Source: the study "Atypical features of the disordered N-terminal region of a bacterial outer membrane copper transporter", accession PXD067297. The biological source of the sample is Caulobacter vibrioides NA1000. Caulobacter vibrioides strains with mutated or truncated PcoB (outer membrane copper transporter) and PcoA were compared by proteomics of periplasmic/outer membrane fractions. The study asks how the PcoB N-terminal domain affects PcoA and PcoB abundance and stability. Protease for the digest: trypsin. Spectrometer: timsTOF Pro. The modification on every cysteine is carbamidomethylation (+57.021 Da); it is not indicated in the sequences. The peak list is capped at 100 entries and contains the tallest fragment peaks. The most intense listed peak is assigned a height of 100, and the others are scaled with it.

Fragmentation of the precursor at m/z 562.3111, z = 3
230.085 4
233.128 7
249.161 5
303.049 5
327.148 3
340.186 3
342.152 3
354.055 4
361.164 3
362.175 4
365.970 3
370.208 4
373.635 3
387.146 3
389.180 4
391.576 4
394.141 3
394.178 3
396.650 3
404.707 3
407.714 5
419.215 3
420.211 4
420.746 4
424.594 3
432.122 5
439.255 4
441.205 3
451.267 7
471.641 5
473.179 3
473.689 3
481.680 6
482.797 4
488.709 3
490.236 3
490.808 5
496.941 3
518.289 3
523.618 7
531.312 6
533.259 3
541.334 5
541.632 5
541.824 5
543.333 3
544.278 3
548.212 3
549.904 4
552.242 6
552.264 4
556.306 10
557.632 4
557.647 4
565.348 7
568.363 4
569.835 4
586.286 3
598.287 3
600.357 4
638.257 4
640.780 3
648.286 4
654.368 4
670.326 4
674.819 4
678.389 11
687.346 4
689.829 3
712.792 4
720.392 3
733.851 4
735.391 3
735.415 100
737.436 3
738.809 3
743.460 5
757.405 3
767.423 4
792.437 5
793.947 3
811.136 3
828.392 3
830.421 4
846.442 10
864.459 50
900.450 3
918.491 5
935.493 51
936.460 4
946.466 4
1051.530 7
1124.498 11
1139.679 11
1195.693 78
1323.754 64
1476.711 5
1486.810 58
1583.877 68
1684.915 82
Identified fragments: 490.808 is y8(2+); 541.334 is y9(2+) +T; 569.835 is y10(2+) +G; 1195.693 is y11 +G; 1323.754 is y12 +Q; 1486.810 is y13 +Y; 1583.877 is y14 +P; 792.437 is y14(2+); 362.175 is b3 +TPY; 490.236 is b4 +Q; 735.391 is y13-NH3(2+); 556.306 is parent-H2O(3+); 1684.915 is parent
Match: TPYQGGTPRPILQTR
Assignment confidence: 90%
Formula: C74H121N23O22
Calculated mass: 1683.9057 Da
Mass error: +3.4 ppm
Intensity explained: 41%
Bond coverage: 7 of 14
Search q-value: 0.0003
Organism: Caulobacter vibrioides
Measured neutral mass: 1683.911 Da
Residues the ladder does not order: P8-R15